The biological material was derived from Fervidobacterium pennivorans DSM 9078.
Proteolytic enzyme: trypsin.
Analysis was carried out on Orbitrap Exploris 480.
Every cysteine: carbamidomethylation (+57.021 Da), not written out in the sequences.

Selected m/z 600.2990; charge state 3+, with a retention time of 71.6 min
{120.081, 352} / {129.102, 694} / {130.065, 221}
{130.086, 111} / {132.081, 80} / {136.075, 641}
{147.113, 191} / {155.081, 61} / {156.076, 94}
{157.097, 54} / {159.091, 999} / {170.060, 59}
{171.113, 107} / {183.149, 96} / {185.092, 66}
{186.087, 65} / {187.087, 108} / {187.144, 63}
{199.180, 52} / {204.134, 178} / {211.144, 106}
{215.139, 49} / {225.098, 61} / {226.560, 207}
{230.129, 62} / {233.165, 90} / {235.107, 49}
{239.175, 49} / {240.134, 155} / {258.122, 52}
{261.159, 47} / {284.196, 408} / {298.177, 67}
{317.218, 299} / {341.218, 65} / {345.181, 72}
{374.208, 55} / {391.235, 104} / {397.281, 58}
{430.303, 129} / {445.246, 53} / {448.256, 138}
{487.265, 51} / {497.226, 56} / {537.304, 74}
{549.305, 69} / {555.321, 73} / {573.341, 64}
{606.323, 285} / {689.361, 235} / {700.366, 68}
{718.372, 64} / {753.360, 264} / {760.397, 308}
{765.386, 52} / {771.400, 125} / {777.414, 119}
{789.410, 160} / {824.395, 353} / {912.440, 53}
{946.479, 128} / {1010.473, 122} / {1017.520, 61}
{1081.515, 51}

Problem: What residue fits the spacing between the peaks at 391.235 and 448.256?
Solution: Observed difference: 57.021. Matching residue: glycine (G). Residue mass: 57.021.

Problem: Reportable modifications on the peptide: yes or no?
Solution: Yes, it carries oxidation on M10.

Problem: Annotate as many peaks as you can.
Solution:
y1 +K: 147.11
y3 +PF: 391.24
y4 +G: 448.26
y5 +T: 549.31
y6 +G: 606.32
y7 +M[Oxidation]: 753.36
y8 +A: 824.40
y9 +W: 1010.47
y10 +A: 1081.52
b3 +EKS: 345.18
b5 +PL: 555.32
b6 +Y: 718.37
b7 +A: 789.41
y1-H2O: 129.10
y1-NH3: 130.09
y3-NH3: 374.21
y7-CH4SO: 689.36
y8-CH4SO: 760.40
y9-CH4SO: 946.48
y9-NH3++: 497.23
y10-CH4SO: 1017.52
b2-H2O: 240.13
b5-H2O: 537.30
b6-H2O: 700.37
b7-H2O: 771.40
int(GP): 155.08
int(SP-CO): 157.10
int(PL-CO): 183.15
int(SP): 185.09
int(PL): 211.14
int(AW-CO): 230.13
int(YA): 235.11
int(AW): 258.12
int(SPL): 298.18
int(PLYA): 445.25
Imm-F: 120.08
Imm-Y: 136.08
Imm-W: 159.09

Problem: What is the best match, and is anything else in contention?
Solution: EKSPLYAWAM[Oxidation]GTGPFK
Match probability: 0.99
Not ruled out: none

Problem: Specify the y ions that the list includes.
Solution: y1, y3, y4, y5, y6, y7, y8, y9 and y10.